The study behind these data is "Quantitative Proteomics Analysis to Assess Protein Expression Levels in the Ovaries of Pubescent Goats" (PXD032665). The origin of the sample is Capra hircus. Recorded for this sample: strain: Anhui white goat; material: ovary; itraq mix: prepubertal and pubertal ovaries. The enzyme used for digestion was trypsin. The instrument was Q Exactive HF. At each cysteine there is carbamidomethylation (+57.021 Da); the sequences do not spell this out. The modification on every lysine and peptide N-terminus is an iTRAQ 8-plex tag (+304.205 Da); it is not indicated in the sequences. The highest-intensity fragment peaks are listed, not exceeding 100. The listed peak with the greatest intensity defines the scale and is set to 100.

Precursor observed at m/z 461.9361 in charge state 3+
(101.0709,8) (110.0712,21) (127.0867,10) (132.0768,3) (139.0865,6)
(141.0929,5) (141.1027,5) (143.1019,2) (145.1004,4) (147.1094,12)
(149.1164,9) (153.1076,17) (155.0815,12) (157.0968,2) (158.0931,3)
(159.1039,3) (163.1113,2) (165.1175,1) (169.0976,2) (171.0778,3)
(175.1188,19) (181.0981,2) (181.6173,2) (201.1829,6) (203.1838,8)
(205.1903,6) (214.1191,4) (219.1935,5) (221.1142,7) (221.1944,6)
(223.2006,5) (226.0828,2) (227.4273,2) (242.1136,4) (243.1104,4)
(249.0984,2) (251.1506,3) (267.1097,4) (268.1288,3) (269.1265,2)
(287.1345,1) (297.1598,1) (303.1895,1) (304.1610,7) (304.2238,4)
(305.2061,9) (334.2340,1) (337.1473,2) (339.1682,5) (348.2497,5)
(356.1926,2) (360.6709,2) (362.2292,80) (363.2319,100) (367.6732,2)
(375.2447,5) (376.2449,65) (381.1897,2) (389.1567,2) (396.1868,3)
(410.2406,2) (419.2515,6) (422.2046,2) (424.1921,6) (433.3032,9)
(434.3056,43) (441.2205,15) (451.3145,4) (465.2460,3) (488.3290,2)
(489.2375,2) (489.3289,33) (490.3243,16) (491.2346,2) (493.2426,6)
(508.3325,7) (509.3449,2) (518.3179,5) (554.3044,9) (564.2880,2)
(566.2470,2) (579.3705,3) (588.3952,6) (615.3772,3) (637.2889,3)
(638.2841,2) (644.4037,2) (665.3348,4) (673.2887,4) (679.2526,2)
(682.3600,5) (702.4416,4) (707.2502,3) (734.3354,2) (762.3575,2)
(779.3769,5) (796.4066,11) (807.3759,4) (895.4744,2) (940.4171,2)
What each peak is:
mz,ion
101.0709,imm. Q
110.0712,imm. H
158.0931,y1-NH3
175.1188,y1
221.1142,y3(2+)
287.1345,y2-NH3
304.1610,y2
348.2497,a1
356.1926,int(NQL)
376.2449,b1
424.1921,y3-NH3
441.2205,y3
489.3289,b2
554.3044,y4
588.3952,b3
665.3348,y5-NH3
682.3600,y5
702.4416,b4
779.3769,y6-NH3
796.4066,y6
895.4744,y7
Proposed sequence: ALVNQLHER
Certainty: confident, 99%
Other possibilities: none close
Formula: C53[13C]7H102N19[15N]O17; Calculated monoisotopic mass: 1382.7937 Da; Cleavages seen: 8 of 8; Neutral mass: 1382.786 Da; Order taken from the database: none